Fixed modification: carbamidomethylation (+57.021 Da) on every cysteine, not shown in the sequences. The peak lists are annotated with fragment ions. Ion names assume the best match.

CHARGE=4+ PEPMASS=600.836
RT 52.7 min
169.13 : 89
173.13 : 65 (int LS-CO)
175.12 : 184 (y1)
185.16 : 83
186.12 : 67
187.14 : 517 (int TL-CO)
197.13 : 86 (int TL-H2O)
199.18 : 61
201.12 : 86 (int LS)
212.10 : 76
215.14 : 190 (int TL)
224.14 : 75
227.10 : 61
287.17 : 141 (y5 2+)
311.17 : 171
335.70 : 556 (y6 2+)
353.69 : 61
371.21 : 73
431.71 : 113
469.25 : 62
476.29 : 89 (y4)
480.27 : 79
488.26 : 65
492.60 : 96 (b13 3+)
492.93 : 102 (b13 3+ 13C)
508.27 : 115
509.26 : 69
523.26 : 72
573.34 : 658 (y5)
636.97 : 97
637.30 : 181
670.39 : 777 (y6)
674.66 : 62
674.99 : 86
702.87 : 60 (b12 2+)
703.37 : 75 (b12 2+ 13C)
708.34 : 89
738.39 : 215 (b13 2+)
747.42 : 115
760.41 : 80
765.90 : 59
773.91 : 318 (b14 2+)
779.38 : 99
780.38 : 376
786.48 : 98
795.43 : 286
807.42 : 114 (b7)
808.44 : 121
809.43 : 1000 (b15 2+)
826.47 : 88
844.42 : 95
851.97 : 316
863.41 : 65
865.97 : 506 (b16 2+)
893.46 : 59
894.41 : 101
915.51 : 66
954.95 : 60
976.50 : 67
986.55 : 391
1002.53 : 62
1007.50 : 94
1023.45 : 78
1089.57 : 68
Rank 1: SHRPTLDALREQAAALPPTLSR (confidence 90%)
Chemical formula: C103H174N34O32; Monoisotopic mass: 2399.3033 Da; Explained intensity: 55%; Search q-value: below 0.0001; Taxon: Homo sapiens

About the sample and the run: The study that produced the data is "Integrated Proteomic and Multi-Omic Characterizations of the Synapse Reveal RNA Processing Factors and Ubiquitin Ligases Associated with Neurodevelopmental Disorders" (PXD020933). Species listed for the study: Homo sapiens and Mus musculus. The sample: strain: hiPSC-derived induced neurons; material: induced neurons; time: 3 weeks; extract: postsynaptic density fraction. Protein cleavage by trypsin. Run on Q Exactive, fragmented with HCD.